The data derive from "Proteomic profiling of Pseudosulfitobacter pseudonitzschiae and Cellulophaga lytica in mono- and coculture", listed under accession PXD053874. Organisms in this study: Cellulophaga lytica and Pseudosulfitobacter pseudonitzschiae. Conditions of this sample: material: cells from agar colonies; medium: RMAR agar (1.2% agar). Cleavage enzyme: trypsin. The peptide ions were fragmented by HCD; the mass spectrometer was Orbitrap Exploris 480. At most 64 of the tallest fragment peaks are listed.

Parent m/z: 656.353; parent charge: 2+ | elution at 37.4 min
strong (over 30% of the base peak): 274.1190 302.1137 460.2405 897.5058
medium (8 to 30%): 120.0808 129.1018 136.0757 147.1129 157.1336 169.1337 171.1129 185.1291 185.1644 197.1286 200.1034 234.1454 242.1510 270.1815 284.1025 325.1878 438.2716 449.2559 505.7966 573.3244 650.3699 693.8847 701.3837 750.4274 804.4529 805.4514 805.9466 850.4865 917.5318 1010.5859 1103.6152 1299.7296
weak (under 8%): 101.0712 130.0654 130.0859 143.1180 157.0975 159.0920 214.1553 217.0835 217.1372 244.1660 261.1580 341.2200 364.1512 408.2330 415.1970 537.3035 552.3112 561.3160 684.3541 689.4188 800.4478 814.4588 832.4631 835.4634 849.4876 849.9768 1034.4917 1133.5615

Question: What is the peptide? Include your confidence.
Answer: DWLPVQLPESK
Certainty: 99%
Other possibilities: nothing close

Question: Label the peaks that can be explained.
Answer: 147.11 is y1 +K, 234.15 is y2 +S, 460.24 is y4 +PE, 573.32 is y5 +L, 701.38 is y6 +Q, 800.45 is y7 +V, 897.51 is y8 +P, 449.26 is y8++, 1010.59 is y9 +L, 505.80 is y9++, 302.11 is b2 +DW, 415.20 is b3 +L, 129.10 is y1-H2O, 130.09 is y1-NH3, 684.35 is y6-NH3, 284.10 is b2-H2O, 274.12 is a2, 169.13 is int(PV-CO), 197.13 is int(PV), 214.16 is int(QL-CO), 217.08 is int(ES), 242.15 is int(QL), 325.19 is int(PVQ), 438.27 is int(LPVQ), 101.07 is immonium Q, 159.09 is immonium W
Further peaks fit a co-eluting peptide: VGLAQISPVWLDKEATLK/3 at m/z 656.71, with 157.10 is b2, 270.18 is b3, 341.22 is b4, 689.42 is y6, 917.53 is y8, 1103.62 is y9, 1299.73 is y11